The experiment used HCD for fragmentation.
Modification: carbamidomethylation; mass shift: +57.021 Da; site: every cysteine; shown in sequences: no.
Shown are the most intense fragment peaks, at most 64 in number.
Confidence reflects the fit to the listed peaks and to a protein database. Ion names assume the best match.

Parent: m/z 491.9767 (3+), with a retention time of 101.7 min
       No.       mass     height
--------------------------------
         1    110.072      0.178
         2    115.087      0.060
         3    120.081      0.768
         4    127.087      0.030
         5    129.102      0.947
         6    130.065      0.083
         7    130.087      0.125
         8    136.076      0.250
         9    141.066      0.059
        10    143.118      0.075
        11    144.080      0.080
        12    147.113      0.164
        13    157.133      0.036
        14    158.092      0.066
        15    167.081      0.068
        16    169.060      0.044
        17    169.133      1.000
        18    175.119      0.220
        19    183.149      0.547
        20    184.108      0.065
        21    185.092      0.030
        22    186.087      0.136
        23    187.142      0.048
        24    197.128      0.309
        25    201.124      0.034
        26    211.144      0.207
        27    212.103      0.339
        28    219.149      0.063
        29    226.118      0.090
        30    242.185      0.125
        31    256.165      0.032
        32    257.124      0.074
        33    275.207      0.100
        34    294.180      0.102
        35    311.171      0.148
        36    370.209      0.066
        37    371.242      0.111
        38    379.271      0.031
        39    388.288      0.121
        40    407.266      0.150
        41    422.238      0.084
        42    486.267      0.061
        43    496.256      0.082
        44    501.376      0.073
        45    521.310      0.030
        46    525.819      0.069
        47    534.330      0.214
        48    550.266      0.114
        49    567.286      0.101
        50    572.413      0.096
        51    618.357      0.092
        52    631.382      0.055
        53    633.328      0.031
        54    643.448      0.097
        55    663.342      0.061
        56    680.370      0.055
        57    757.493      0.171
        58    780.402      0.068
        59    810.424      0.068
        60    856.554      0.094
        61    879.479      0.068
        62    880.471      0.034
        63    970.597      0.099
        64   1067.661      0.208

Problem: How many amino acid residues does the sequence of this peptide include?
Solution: A total of 14 residues.

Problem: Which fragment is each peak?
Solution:
147.11  y1
275.21  y2
388.29  y3
501.38  y4
572.41  y5
643.45  y6
757.49  y7
856.55  y8
970.60  y9
1067.66  y10
534.33  y10^2
197.13  b2
294.18  b3
407.27  b4
618.36  b6
129.10  y1-H2O
130.09  y1-NH3
525.82  y10-NH3^2
169.13  a2
379.27  a4
256.17  int AAI
257.12  int NAA
311.17  int PNV
370.21  int NAAI
422.24  int PLPN
521.31  int PLPNV
567.29  int PNVNAA

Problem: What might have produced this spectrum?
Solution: PVPLPNVNAAILKK
Probability: 99%
Not ruled out: none